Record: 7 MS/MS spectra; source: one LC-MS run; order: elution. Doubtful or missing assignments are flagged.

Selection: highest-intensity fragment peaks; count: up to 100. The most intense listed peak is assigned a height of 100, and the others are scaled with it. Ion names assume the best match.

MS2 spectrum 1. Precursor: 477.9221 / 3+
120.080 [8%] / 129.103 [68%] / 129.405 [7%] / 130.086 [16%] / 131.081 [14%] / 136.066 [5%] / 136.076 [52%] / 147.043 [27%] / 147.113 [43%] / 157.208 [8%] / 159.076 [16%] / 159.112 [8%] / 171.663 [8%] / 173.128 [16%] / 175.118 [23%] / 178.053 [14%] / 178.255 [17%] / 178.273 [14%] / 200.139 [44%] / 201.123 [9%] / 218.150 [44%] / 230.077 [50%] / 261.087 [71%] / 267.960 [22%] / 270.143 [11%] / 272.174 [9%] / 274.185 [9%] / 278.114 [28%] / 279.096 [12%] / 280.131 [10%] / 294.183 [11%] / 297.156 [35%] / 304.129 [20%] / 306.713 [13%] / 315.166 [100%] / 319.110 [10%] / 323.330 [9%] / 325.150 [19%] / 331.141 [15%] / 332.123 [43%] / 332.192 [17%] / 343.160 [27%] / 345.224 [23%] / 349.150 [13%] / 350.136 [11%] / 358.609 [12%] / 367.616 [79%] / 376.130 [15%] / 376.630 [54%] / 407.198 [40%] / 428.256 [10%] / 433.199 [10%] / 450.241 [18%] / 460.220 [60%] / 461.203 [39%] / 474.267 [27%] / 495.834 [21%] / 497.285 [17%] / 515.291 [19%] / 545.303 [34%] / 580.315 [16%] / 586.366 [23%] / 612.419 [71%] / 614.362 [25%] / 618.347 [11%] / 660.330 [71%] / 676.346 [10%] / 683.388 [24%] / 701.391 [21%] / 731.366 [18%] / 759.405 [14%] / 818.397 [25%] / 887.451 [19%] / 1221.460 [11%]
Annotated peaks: 175.118 y1 +R; 345.224 y3 +VA; 474.267 y4 +E; 545.303 y5 +A; 660.330 y6 +D; 731.366 y7 +A; 818.397 y8 +S; 428.256 b4; 515.291 b5 +S; 614.362 b6 +V; 701.391 b7 +S; 887.451 b9 +AD; 497.285 b5-H2O; 683.388 b7-H2O; 586.366 a6
First choice: SRLASVSADAEVAR
Posterior probability: 99%

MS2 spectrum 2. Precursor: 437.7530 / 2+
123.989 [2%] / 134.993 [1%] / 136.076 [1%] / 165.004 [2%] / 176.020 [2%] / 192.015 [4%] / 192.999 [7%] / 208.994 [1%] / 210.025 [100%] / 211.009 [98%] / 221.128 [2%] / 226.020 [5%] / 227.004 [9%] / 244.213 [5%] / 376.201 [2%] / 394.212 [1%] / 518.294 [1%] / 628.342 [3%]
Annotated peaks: 518.294 y4
First choice: DKITELR
Posterior probability: 60%

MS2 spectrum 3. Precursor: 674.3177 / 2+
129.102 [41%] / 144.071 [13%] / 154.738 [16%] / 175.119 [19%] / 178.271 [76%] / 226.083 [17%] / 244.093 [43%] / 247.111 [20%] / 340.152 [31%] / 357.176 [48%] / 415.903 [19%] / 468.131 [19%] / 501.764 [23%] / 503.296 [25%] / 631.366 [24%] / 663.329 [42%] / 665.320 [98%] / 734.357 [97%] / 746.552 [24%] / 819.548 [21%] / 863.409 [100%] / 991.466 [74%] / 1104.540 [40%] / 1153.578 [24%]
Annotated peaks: 175.119 y1 +R; 503.296 y4 +SQL; 663.329 y5 +C[+57.0215]; 734.357 y6 +A; 863.409 y7 +E; 991.466 y8 +Q; 1104.540 y9 +L; 244.093 b2 +QD; 357.176 b3 +L; 226.083 b2-H2O; 340.152 b3-NH3; 665.320 precursor-H2O^2
First choice: QDLQEAC[+57.0215]SQLR
Posterior probability: 99%

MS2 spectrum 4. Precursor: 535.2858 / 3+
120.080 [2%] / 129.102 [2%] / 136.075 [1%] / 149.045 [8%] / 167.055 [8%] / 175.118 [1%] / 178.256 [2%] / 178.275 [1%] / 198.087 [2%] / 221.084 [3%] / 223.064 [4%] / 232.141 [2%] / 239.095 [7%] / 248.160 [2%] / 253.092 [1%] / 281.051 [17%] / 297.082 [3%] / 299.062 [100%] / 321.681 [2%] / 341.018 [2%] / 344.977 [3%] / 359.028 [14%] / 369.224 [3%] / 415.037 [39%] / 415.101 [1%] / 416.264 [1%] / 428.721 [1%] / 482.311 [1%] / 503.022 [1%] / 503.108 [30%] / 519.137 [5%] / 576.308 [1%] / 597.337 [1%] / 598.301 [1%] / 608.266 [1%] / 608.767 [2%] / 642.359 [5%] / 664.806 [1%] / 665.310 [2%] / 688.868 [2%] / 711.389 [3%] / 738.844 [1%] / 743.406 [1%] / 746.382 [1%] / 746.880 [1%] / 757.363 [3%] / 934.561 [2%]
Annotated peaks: 175.118 y1 +R; 416.264 y3 +LQ; 642.359 y5 +PE; 321.681 y5^2; 743.406 y6 +T; 576.308 b6; 120.080 imm(F)
First choice: GKGFSVVADTPELQR
Posterior probability: 90%

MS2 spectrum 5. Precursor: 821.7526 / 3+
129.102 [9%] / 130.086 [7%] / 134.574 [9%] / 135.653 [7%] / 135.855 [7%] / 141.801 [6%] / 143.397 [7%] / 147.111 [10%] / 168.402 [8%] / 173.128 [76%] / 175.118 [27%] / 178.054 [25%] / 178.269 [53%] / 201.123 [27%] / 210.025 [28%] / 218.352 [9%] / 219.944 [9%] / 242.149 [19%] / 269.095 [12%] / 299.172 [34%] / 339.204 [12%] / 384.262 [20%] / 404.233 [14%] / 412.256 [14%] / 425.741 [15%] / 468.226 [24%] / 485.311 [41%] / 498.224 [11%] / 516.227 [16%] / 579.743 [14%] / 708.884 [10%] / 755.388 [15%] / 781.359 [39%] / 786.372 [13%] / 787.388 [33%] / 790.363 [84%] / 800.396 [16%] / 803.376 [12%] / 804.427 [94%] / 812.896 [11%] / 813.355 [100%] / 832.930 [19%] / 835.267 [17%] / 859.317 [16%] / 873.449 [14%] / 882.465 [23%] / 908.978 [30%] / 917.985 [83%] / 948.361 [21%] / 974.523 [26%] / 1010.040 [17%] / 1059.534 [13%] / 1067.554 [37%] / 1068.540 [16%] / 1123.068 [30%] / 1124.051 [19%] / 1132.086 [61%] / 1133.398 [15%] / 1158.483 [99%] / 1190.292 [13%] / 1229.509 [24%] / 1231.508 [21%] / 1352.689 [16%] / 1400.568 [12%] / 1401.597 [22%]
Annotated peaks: 175.118 y1 +R; 425.741 y6^2; 832.930 y14^2; 882.465 y15^2 +V; 917.985 y16^2 +A; 974.523 y17^2 +I; 1010.040 y18^2 +A; 1067.554 y19^2 +D; 1132.086 y20^2 +E; 201.123 b2 +TV; 516.227 b5 +EDA; 873.449 y15-H2O^2; 908.978 y16-H2O^2; 1123.068 y20-H2O^2; 498.224 b5-H2O; 173.128 a2
First choice: TVEDAIAVLSVAEEADRHPERR
Posterior probability: 90%

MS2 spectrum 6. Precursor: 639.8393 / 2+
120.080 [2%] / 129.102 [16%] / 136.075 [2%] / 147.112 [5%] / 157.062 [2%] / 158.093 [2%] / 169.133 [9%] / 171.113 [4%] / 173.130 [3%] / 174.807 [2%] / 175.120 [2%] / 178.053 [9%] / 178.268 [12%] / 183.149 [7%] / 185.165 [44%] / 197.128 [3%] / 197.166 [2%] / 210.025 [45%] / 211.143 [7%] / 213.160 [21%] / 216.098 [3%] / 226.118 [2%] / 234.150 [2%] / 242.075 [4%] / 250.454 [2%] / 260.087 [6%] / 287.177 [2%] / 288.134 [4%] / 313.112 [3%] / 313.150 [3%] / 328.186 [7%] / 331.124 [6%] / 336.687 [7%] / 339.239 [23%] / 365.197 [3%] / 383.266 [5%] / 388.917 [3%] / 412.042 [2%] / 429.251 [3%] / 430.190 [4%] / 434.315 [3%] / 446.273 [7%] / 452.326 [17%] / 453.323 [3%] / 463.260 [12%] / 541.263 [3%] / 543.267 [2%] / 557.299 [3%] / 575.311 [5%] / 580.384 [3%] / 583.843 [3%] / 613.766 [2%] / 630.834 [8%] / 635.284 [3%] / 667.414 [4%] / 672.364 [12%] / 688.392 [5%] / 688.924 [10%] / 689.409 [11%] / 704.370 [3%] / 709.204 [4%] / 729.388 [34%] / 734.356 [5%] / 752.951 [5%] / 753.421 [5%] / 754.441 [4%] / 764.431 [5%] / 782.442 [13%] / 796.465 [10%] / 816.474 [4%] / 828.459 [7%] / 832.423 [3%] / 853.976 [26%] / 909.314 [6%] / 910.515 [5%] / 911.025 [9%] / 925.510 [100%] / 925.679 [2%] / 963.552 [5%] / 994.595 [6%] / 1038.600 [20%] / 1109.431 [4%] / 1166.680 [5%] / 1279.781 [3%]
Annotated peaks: 147.112 y1 +K; 575.311 y5; 688.392 y6 +I; 816.474 y7 +K; 963.552 y8 +F; 704.370 b5; 129.102 y1-H2O; 557.299 y5-H2O; 288.134 a2; 630.834 precursor-H2O^2; 120.080 imm(F)
First choice: EWFKIEDAIK
Posterior probability: 90%
Likely interfering peptide: VLDSGAPIKIPVGPETLGR (3+), giving 175.120 y1; 213.160 b2; 328.186 b3; 446.273 y4; 672.364 y6; 729.388 y7; 828.459 y8; 925.510 y9; 994.595 b10; 1166.680 y11

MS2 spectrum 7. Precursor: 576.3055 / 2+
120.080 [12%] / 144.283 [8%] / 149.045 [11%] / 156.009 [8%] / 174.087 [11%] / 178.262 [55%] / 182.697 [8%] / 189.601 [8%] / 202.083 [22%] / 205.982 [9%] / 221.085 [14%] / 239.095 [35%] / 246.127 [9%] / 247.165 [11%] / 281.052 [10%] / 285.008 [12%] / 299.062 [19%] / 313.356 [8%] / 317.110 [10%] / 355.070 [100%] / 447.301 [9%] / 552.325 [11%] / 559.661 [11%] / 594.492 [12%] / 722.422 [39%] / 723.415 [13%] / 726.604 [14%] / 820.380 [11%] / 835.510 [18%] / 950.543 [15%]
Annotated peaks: 722.422 y6; 835.510 y7 +L; 202.083 b2 +NS; 317.110 b3 +D; 174.087 a2; 120.080 imm(F)
First choice: NSDLFTVLSR
Posterior probability: 90%

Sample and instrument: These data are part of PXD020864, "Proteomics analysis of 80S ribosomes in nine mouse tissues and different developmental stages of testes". Species of origin: Mus musculus. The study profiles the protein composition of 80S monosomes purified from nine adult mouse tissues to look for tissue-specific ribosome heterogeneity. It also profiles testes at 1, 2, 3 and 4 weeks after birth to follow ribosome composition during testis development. Conditions of this sample: material: brain; time: adult; extract: 80S ribosome (monosome) proteins. The protein sample was treated with trypsin for digestion. Peptides were fragmented with HCD and the spectra were recorded on Orbitrap Fusion Lumos.